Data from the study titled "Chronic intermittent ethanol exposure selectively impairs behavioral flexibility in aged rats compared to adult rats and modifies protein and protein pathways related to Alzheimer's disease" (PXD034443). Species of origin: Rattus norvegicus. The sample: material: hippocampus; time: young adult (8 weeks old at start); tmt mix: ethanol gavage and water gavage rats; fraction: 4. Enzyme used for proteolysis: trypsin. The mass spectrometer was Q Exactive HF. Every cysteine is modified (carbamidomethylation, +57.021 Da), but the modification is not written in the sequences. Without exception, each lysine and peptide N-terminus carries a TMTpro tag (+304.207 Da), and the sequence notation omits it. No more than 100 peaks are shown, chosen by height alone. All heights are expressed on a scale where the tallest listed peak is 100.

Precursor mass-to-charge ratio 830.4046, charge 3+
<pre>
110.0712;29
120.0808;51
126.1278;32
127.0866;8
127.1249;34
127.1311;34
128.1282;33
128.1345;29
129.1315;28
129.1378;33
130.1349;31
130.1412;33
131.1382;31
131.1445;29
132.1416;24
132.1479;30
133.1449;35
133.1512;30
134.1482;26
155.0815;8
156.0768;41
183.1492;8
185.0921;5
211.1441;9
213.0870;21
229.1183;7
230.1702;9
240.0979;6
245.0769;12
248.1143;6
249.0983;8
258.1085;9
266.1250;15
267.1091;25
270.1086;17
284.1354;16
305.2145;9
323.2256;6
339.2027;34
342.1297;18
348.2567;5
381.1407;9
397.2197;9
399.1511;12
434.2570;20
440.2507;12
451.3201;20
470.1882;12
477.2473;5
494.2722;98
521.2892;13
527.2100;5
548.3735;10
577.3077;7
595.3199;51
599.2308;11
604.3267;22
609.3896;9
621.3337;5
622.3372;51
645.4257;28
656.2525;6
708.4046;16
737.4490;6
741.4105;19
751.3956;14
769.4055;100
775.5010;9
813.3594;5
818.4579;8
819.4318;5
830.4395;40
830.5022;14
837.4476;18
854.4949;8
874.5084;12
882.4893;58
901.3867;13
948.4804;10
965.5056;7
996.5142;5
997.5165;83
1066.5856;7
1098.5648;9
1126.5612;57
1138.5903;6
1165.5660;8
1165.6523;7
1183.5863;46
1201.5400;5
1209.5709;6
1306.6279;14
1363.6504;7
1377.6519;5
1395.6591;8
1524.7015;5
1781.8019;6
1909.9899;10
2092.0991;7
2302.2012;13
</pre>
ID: ESTFLDEGPDEQEITPLQH [near certain]
PTMs: only the fixed ones; Formula: C102[13C]7H166N24[15N]2O40; Calculated mass: 2488.1930 Da; Precursor error: -0.4 ppm; Intensity explained: 85%; Neutral mass: 2488.192 Da; Termini: one end was not made by the enzyme; Residues whose order the peaks leave open: none
Identified fragments: 110.0712 is Imm-H, 120.0808 is Imm-F, 126.1278 is reporter, 127.0866 is int. GP-CO, 127.1249 is reporter, 127.1311 is reporter, 128.1282 is reporter, 128.1345 is reporter, 129.1315 is reporter, 129.1378 is reporter, 130.1349 is reporter, 130.1412 is reporter, 131.1382 is reporter, 131.1445 is reporter, 132.1416 is reporter, 132.1479 is reporter, 133.1449 is reporter, 133.1512 is reporter, 134.1482 is reporter, 155.0815 is int. GP, 156.0768 is y1, 183.1492 is int. PL-CO, 185.0921 is int. PD-CO, 211.1441 is int. PL, 213.0870 is int. PD, 229.1183 is int. LD, 240.0979 is int. EQ-H2O, 245.0769 is int. DE, 258.1085 is int. EQ, 266.1250 is y2-H2O, 267.1091 is y2-NH3, 270.1086 is int. GPD, 284.1354 is y2, 305.2145 is whole tag, 339.2027 is int. PLQ, 342.1297 is int. PDE, 397.2197 is y3, 399.1511 is int. DEGP, 434.2570 is b1, 440.2507 is int. TPLQ, 470.1882 is int. PDEQ, 477.2473 is y4-NH3, 494.2722 is y4, 521.2892 is b2, 577.3077 is y5-H2O, 595.3199 is y5, 599.2308 is int. PDEQE, 604.3267 is b3-H2O, 622.3372 is b3, 708.4046 is y6, 741.4105 is a4, 751.3956 is b4-H2O, 769.4055 is b4, 819.4318 is y7-H2O, 837.4476 is y7, 854.4949 is a5, 882.4893 is b5, 948.4804 is y8-NH3, 965.5056 is y8, 997.5165 is b6, 1098.5648 is a7, 1126.5612 is b7, 1165.5660 is b8-H2O, 1183.5863 is b8, 1209.5709 is y10, 1306.6279 is y11, 1363.6504 is y12, 1377.6519 is b10-H2O, 1395.6591 is b10, 1524.7015 is b11, 1781.8019 is b13